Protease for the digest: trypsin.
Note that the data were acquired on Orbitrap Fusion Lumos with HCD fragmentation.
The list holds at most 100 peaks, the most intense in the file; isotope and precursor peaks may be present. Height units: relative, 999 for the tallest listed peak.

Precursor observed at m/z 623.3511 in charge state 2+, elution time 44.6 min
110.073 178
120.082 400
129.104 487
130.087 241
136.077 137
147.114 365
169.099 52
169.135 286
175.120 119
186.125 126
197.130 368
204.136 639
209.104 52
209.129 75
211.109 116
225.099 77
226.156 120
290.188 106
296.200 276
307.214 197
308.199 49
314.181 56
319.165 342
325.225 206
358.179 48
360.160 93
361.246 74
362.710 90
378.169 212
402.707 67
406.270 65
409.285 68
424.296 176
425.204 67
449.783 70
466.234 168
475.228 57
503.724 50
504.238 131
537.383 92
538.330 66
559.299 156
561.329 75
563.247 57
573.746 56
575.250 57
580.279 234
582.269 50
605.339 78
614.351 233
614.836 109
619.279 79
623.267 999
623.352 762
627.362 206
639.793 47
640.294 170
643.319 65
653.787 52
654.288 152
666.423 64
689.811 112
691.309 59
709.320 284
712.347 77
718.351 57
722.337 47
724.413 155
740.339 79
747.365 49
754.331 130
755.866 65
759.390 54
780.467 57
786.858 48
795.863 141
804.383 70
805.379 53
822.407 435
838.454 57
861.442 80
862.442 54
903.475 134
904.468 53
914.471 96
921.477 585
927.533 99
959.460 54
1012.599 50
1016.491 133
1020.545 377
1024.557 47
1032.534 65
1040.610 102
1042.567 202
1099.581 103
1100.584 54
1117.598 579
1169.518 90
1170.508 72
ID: KPVVLENFN[Deamidated]GK
Confidence: confident, 99%
Modifications: deamidation on N9
Elemental formula: C57H92N14O17
Error: +9.0 ppm
Share of listed intensity explained: 61%
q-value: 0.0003
Fragment matches: 120.082 (imm(F)), 129.104 (y1-H2O), 130.087 (y1-NH3), 147.114 (y1), 169.135 (PV-CO internal), 186.125 (y2-H2O), 197.130 (PV internal), 204.136 (y2), 209.129 (b2-NH3), 226.156 (b2), 296.200 (PVV internal), 307.214 (b3-H2O), 308.199 (b3-NH3), 319.165 (y3), 325.225 (b3), 402.707 (y7-H2O 2+), 409.285 (PVVL internal), 424.296 (b4), 466.234 (y4), 537.383 (b5), 538.330 (PVVLE internal), 559.299 (y10 2+), 563.247 (y5-NH3), 580.279 (y5), 614.351 (parent-H2O 2+), 614.836 (parent-NH3 2+), 623.352 (parent 2+), 666.423 (b6), 691.309 (y6-H2O), 709.320 (y6), 780.467 (b7), 822.407 (y7), 903.475 (y8-H2O), 921.477 (y8), 927.533 (b8), 1020.545 (y9), 1024.557 (b9-H2O), 1042.567 (b9), 1099.581 (b10), 1100.584 (b10 13C), 1117.598 (y10)